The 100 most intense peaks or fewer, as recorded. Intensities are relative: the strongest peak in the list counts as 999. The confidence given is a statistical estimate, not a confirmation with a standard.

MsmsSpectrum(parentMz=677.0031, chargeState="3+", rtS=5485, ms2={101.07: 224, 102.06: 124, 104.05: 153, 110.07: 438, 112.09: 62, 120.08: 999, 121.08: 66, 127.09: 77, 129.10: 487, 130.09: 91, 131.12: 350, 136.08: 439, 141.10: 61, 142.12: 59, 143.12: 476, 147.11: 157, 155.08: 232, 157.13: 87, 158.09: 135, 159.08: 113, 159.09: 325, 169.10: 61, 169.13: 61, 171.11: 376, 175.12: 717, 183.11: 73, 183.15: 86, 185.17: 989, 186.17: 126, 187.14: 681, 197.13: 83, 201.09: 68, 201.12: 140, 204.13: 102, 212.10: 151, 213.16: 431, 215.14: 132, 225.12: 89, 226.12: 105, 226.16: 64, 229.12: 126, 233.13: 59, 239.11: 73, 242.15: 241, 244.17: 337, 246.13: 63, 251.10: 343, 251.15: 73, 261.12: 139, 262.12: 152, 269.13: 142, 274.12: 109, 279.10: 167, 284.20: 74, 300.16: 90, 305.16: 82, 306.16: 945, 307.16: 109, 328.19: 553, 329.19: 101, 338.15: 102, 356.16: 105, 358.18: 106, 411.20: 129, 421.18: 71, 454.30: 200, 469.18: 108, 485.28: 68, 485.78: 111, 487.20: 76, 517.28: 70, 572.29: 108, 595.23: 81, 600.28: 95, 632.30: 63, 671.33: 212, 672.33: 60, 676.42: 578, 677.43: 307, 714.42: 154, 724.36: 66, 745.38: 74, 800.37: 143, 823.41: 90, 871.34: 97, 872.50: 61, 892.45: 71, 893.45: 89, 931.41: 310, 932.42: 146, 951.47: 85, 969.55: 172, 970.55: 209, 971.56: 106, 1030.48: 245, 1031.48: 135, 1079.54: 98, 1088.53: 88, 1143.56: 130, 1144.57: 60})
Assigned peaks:
ion	m/z
y1 +R	175.12
y2 +M	306.16
y3 +D	421.18
y5 +HL	671.33
y6 +E	800.37
y7 +M	931.41
y8 +V	1030.48
y9 +L	1143.56
y9^2	572.29
b2 +VL	213.16
b3 +D	328.19
y1-NH3	158.09
a2	185.17
internal PGG	212.10
internal APG	226.12
internal PGGG	269.13
internal LDA	300.16
internal PGGGS	356.16
internal PGGGSM	487.20
imm E	102.06
imm M	104.05
imm H	110.07
imm R-NH3	112.09
a2 M+1	186.17
y2 M+1	307.16
b3 M+1	329.19
y5 M+1	672.33
y7 M+1	932.42
y8 M+1	1031.48
y9 M+1	1144.57
Best match: VLDAPGGGSMLVMEHLDMR isolated at M+1
Conf.: good
Modified residues: none
Molecular formula: C85H142N24O27S3
Monoisotopic mass: 2026.9638 Da
Share of listed intensity explained: 38%
Bonds covered: 10 of 18
Observed mass: 2027.987 Da (M+1 peak)
Stretches of unproven order: V1-L2, A4-M10, H15-L16

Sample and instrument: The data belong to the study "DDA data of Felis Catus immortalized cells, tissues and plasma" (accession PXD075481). The sample was taken from Felis catus. The sample: material: brain tissue; health: healthy. The digesting enzyme was trypsin. MS/MS on Q Exactive HF, fragmentation by HCD.